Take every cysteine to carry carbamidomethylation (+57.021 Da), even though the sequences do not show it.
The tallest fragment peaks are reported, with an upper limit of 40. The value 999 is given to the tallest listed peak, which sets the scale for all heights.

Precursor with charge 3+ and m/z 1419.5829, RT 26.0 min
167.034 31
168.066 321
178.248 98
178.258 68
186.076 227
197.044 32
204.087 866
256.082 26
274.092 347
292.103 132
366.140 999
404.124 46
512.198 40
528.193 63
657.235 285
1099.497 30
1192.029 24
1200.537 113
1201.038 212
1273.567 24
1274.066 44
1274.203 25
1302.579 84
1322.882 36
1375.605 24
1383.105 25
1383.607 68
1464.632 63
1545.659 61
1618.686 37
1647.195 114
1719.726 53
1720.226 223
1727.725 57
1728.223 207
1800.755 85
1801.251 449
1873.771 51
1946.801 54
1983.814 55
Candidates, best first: no peptide assigned

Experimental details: The sample analysed here came from Homo sapiens. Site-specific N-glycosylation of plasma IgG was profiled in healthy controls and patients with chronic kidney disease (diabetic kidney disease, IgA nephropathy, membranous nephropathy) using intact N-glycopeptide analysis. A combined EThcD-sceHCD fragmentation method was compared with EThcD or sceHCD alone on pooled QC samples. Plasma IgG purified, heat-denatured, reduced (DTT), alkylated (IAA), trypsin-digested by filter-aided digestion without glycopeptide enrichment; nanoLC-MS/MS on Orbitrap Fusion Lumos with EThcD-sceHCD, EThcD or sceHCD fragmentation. Sample conditions: material: blood plasma IgG; clinical group: healthy control. For digestion, trypsin was used. MS2 spectra: HCD, acquired on Orbitrap Fusion Lumos.